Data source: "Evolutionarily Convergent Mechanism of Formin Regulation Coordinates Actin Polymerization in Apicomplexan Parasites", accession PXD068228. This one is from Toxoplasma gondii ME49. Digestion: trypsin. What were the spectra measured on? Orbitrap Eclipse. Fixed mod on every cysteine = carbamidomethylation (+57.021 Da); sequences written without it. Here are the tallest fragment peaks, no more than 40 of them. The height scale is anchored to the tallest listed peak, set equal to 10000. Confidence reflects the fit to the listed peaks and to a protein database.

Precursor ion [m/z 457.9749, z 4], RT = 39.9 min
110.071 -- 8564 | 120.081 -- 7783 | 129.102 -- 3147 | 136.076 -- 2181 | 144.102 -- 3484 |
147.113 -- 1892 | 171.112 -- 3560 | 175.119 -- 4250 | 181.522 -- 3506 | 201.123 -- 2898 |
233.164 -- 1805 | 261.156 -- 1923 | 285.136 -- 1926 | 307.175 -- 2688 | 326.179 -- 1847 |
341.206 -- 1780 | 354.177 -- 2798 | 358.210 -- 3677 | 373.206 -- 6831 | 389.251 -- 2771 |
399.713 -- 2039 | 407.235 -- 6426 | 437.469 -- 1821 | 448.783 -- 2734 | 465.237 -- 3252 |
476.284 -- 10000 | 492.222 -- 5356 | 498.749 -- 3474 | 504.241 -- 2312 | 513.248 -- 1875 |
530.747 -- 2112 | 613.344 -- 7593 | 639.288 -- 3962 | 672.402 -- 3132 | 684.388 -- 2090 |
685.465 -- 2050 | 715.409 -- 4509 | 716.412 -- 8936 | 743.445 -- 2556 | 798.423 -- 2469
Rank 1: QGSVHFLDM[Oxidation]NAHSLTR [90%]
Calculated mass: 1827.8686 Da
Precursor mass error: +1.0 ppm
Bond coverage: 6 of 15
Protein match: V-type proton ATPase subunit a (TGME49_232830, A0A125YQ93)
Taxon: Toxoplasma gondii
Peak identities: 110.071 imm. H; 120.081 imm. F; 175.119 y1; 201.123 internal SL; 285.136 internal HF; 307.175 y5++; 354.177 b4-H2O; 389.251 y3; 399.713 y7++; 476.284 y4; 492.222 b5-NH3; 498.749 y9-CH4SO++; 513.248 internal HFLD; 530.747 y9++; 613.344 y5; 639.288 b6-NH3; 798.423 y7